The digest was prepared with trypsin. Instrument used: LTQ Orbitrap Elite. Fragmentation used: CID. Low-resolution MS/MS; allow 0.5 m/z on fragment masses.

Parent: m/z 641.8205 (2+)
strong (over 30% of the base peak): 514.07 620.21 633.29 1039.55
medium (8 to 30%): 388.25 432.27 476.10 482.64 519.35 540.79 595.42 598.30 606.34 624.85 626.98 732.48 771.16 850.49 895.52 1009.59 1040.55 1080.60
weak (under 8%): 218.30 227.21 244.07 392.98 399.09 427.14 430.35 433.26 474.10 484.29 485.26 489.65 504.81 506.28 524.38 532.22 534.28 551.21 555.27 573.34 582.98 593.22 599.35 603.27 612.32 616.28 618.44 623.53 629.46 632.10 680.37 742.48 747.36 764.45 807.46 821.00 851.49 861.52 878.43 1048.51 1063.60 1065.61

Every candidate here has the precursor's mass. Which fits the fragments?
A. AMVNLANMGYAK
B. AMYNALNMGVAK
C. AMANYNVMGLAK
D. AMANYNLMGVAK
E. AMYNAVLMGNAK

It's C: AMANYNVMGLAK.

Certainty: 0.99
Interpreted peaks:
218.30  y2
388.25  b4 or y4
519.35  y5
534.28  b5-NH3
540.79  y10++
551.21  b5
606.34  y11++
618.44  y6
633.29  precursor-H2O++
732.48  y7
747.36  b7-NH3
764.45  b7
895.52  y8
1009.59  y9
1048.51  b10-NH3
1063.60  y10-NH3
1065.61  b10
1080.60  y10